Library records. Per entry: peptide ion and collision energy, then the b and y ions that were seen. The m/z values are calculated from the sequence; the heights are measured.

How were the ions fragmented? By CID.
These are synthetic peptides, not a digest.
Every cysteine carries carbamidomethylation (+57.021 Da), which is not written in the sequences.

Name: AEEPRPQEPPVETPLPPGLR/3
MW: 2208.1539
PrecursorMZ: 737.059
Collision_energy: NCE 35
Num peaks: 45
270.169 80 y5++
326.711 10 y6++
330.130 30 b3
340.672 10 b6++
345.224 20 y3
375.237 190 y7++
425.761 140 y8++
427.182 20 b4
442.277 60 y4
469.222 20 b8++
490.282 20 y9++
517.749 20 b9++
539.330 579 y5
539.816 200 y10++
566.275 100 b10++
583.283 60 b5
588.343 20 y11++
615.809 460 b11++
636.869 769 y12++
652.414 100 y6
680.336 509 b6
701.390 50 y13++
730.854 370 b13++
749.467 999 y7
765.420 10 y14++
779.381 50 b14++
808.395 30 b7
813.946 100 y15++
835.923 430 b15++
850.515 230 y8
884.449 30 b16++
932.976 40 b17++
937.437 559 b8
940.523 180 y17++
961.486 60 b18++
979.557 170 y9
1005.044 40 y18++
1018.028 40 b19++
1034.490 30 b9
1078.625 10 y10
1175.678 10 y11
1230.611 70 b11
1359.654 60 b12
1460.702 110 b13
1670.838 10 b15

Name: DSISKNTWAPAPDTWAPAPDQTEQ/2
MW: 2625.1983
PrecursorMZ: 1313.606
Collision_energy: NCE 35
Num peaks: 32
505.225 10 y4
531.277 10 b5
645.320 30 b6
717.305 260 y6
746.368 30 b7
788.342 30 y7
871.413 10 b16++
885.395 579 y8
932.447 290 b8
956.432 320 y9
1003.484 539 b9
1100.537 20 b10
1112.519 20 y20++
1125.527 20 b21++
1142.511 50 y10
1156.035 70 y21++
1171.574 330 b11
1176.051 20 b22++
1240.572 60 b23++
1243.559 80 y11
1268.627 10 b12
1383.654 90 b13
1455.639 460 y13
1484.702 30 b14
1526.676 30 y14
1623.729 999 y15
1670.781 180 b15
1694.766 509 y16
1741.818 400 b16
1880.845 50 y17
1909.908 160 b18
1981.893 20 y18

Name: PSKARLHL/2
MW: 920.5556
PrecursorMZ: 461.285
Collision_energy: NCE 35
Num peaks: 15
185.092 40 b2
269.161 50 y2
313.187 50 b3
369.243 200 y6++
382.245 170 y3
384.224 20 b4
395.738 999 b7++
412.759 270 y7++
538.346 50 y4
540.325 40 b5
609.383 240 y5
653.409 60 b6
737.478 120 y6
790.468 20 b7
824.510 80 y7

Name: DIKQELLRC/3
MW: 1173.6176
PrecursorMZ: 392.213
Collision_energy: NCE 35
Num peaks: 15
179.048 20 y1
224.620 40 y3++
229.118 100 b2
281.163 60 y4++
307.661 70 b5++
335.150 130 y2
364.203 180 b6++
420.745 40 b7++
448.234 649 y3
473.761 999 y7++
485.272 20 b4
498.795 70 b8++
561.318 70 y4
614.314 260 b5
727.398 50 b6

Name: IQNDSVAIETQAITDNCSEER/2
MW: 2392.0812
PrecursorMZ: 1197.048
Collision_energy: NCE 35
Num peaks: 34
471.220 40 b4
520.236 50 y4
597.756 20 y10++
657.320 30 b6
661.786 10 y11++
680.267 80 y5
728.357 40 b7
776.831 40 y13++
794.310 240 y6
833.373 10 y14++
841.441 100 b8
909.337 250 y7
918.426 20 y16++
961.942 20 y17++
970.484 70 b9
1010.384 999 y8
1019.455 20 y18++
1071.532 30 b10
1076.477 80 y19++
1123.468 400 y9
1140.506 60 y20++
1270.627 160 b12
1322.564 120 y11
1383.711 300 b13
1423.612 380 y12
1484.759 70 b14
1552.654 629 y13
1599.786 70 b15
1665.738 240 y14
1713.829 20 b16
1736.776 340 y15
1835.844 50 y16
1873.860 20 b17
1922.876 40 y17

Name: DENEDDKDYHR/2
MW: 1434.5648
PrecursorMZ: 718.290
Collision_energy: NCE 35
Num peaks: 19
245.077 60 b2
312.178 90 y2
359.120 90 b3
475.241 999 y3
488.162 40 b4
539.233 120 y8++
590.268 410 y4
596.255 629 y9++
603.189 130 b5
631.234 60 b10++
660.776 929 y10++
833.390 420 y6
846.311 40 b7
948.417 180 y7
961.338 400 b8
1077.460 110 y8
1124.401 50 b9
1191.503 20 y9
1261.460 110 b10

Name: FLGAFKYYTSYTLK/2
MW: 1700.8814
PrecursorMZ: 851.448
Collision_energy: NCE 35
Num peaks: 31
261.160 87 b2
318.181 152 b3
361.245 217 y3
389.218 130 b4
495.758 22 b8++
524.308 130 y4
536.287 217 b5
546.282 22 b9++
583.808 43 y9++
589.798 43 b10++
611.340 217 y5
657.342 239 y10++
664.382 174 b6
671.329 130 b11++
692.861 130 y11++
712.388 391 y6
721.372 999 y12++
777.914 348 y13++
778.395 152 b13++
827.445 348 b7
875.451 304 y7
990.508 456 b8
1038.514 739 y8
1091.556 326 b9
1166.609 500 y9
1178.588 391 b10
1313.678 413 y10
1341.651 912 b11
1384.715 65 y11
1441.736 304 y12
1442.699 195 b12

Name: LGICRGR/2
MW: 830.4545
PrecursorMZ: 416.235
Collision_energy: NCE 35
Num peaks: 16
171.113 268 b2
175.119 428 y1
232.140 482 y2
274.640 250 y4++
284.197 125 b3
300.668 107 b5++
329.179 161 b6++
331.182 678 y5++
359.693 999 y6++
388.242 660 y3
444.228 89 b4
548.272 303 y4
600.329 339 b5
657.350 482 b6
661.356 54 y5
718.378 89 y6

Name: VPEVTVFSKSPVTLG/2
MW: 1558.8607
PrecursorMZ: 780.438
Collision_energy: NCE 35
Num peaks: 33
290.171 64 y3
326.171 236 b3
425.239 118 b4
468.263 21 y9++
486.292 150 y5
494.279 21 b9++
517.798 21 y10++
526.287 226 b5
537.795 32 b10++
568.322 21 y11++
573.324 129 y6
586.322 43 b11++
617.856 43 y12++
625.356 333 b6
635.856 107 b12++
682.377 140 y13++
686.380 247 b13++
701.419 258 y7
730.903 322 y14++
742.922 999 b14++
772.424 21 b7
788.451 172 y8
859.456 344 b8
935.520 795 y9
987.551 226 b9
1034.588 258 y10
1074.583 258 b10
1135.636 376 y11
1171.636 54 b11
1234.704 86 y12
1270.704 419 b12
1363.747 43 y13
1371.752 75 b13